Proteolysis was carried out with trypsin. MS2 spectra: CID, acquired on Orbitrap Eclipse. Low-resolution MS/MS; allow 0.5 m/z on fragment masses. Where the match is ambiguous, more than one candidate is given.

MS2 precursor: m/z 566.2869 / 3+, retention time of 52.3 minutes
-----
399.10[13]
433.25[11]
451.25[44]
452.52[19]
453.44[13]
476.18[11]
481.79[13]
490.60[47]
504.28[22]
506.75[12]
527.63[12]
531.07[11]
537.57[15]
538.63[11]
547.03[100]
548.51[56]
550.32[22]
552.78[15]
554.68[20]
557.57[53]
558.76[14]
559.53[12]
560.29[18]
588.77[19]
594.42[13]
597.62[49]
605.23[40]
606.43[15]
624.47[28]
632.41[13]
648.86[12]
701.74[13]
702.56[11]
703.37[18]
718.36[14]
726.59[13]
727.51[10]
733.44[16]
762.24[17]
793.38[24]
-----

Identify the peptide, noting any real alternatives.
[TMTpro]-SSDAQWLTAEER
Estimated confidence: high, 99%

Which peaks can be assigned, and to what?
y3 (433.25), y4 (504.28), y5 (605.23), y6 (718.36), b3 (594.42), b5 (793.38), b6++ (490.60), b7++ (547.03), b8++ (597.62), a2 (451.25), y5 isotope (606.43)

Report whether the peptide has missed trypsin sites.
None.

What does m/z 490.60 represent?
m/z 490.60 is b6++: the first 6 residues (SSDAQW), charge 2+.